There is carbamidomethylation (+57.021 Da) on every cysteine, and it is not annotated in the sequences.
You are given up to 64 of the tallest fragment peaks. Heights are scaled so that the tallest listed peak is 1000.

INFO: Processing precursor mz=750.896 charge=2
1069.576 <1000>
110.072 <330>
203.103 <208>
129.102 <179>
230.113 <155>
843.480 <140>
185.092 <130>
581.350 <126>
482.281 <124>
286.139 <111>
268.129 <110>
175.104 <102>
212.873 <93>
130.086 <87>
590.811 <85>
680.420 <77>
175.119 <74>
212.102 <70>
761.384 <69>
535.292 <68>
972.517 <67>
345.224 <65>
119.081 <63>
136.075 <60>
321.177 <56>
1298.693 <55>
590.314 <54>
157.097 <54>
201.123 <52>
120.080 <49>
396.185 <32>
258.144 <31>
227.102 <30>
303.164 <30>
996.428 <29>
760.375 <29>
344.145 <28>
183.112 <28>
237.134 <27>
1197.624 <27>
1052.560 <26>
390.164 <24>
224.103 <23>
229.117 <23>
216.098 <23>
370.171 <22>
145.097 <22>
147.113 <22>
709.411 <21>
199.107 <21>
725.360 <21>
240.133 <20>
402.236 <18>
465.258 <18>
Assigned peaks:
  175.119 y1 +R
  345.224 y3 +GL
  482.281 y4 +H
  581.350 y5 +V
  680.420 y6 +V
  843.480 y7 +Y
  972.517 y8 +E
  1069.576 y9 +P
  535.292 y9(2+)
  1197.624 y10 +Q
  1298.693 y11 +T
  203.103 b2 +TT
  465.258 y4-NH3
  1052.560 y9-NH3
  590.314 y10-H2O(2+)
  590.811 y10-NH3(2+)
  185.092 b2-H2O
  286.139 b3-H2O
  175.104 a2
  199.107 int. PE-CO
  212.102 int. TQ-H2O
  227.102 int. PE
  230.113 int. TQ
  237.134 int. VH
  390.164 int. PEY
  725.360 int. PEYVVH
  110.072 immonium H
  136.075 immonium Y
Rank 1: TTTQPEYVVHGLR [confident, 99%]
Modified residues: none | Formula: C66H105N19O21 | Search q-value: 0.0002 | Protein match: beta-N-acetylhexosaminidase (DPMN_001001, A0A9D4MGY9) | Protein positions: 89-101 | Protein's organism: Dreissena polymorpha | Neutral mass: 1499.777 Da | Residues the ladder does not order: G11-L12

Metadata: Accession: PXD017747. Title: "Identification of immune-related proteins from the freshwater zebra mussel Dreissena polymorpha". Sample: Dreissena polymorpha. Proteins were proteolysed with trypsin. Run on Q Exactive HF.